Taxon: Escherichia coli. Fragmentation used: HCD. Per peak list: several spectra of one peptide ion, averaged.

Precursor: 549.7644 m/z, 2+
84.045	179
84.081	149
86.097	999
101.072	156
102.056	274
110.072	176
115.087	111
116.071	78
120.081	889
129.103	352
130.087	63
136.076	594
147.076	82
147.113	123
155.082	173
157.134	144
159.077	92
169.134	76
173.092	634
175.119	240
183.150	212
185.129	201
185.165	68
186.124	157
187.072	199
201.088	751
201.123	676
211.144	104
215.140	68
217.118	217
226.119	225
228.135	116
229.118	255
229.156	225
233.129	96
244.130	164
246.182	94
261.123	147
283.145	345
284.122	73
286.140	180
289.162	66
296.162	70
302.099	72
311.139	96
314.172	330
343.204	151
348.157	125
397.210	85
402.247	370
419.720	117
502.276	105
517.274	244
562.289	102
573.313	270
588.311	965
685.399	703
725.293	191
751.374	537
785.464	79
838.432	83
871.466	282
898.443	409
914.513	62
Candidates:
#1 AEFYADLNR, probability 0.99
Modifications: none
Matched intensity: 58%
Backbone bonds with an ion: 7 of 8
Stretches of unproven order: A1-E2
Peak assignments:
- immonium L/I, 86.097
- y5, 588.311
- immonium F, 120.081
- b2, 201.088
- int. DL-CO, 201.123
- a2, 173.092
- immonium Y, 136.076
- y6, 751.374
- y7, 898.443
- y3, 402.247
- int. FY-CO, 283.145
- immonium E, 102.056
- int. DL, 229.118
- y4, 517.274
- y1, 175.119
- int. AD, 187.072
- immonium E-H2O, 84.045
- b3, 348.157
- int. LN, 228.135
- int. FY, 311.139
- int. AD-CO, 159.077
- y2, 289.162